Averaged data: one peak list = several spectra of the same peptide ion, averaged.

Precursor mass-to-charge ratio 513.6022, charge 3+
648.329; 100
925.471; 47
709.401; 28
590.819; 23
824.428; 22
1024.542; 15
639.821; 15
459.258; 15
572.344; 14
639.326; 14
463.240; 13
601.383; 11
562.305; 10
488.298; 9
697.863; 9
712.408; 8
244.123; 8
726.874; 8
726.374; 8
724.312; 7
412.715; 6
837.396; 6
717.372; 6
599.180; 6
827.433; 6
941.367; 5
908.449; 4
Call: SGVN[+0.9840]GVVTDHIQGVR
Chance of being right: 99%
Modified residues: deamidation on N4
Matched intensity: 86%
Backbone bonds with an ion: 11 of 14
Annotated peaks:
244.123 → b3
412.715 → y7(2+)
459.258 → y4
463.240 → y8(2+)
562.305 → y10(2+)
572.344 → y5
590.819 → y11(2+)
639.326 → y12-18(2+)
639.821 → y12-17(2+)
648.329 → y12(2+)
697.863 → y13(2+)
709.401 → y6
717.372 → y14-18(2+)
726.374 → y14(2+)
726.874 → y14(2+) M+1
824.428 → y7
908.449 → y8-17
925.471 → y8
1024.542 → y9

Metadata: Species of origin: Zea mays. The method of fragmentation was CID.